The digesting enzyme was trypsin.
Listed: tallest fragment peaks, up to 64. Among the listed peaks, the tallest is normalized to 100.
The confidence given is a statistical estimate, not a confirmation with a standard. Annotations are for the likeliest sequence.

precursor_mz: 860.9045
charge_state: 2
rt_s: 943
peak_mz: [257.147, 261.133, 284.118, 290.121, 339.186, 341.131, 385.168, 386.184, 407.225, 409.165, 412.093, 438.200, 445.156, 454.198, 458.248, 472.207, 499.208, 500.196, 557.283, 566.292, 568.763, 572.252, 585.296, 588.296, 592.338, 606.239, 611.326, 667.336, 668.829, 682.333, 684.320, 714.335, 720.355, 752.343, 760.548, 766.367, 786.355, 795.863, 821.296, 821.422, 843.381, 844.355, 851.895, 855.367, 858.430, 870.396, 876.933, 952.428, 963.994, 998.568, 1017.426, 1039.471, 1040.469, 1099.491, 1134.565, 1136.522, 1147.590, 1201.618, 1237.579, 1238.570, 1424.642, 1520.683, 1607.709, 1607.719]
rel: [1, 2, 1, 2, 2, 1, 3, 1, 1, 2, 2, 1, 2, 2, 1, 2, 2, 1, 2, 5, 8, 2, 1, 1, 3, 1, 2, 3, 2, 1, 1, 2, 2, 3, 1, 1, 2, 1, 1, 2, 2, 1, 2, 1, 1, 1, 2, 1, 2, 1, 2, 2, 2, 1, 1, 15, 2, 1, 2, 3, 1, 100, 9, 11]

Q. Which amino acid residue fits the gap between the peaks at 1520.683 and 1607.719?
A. Delta = 87.036; match: serine (S) (residue mass 87.032).

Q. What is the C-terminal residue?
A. R, arginine.

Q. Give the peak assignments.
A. y4 (566.29), y6 (766.37), y8 (952.43), y9 (1039.47), y10 (1136.52), y10++ (568.76), y11 (1237.58), y14 (1520.68), y15 (1607.72), b6 (585.30), b7 (682.33), y14-NH3++ (752.34), y15-NH3++ (795.86), parent-H2O++ (851.90), int(PGET) (385.17), int(DEAE) (445.16), int(PSADE) (500.20), y9 iso1 (1040.47)

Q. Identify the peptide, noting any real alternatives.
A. ISPGETPSADEAEVYR [secure, 99%]

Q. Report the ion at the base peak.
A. m/z: 1520.683 | Ion: y14 | Description: the last 14 residues (PGETPSADEAEVYR), charge 1+

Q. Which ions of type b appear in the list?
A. b6 and b7.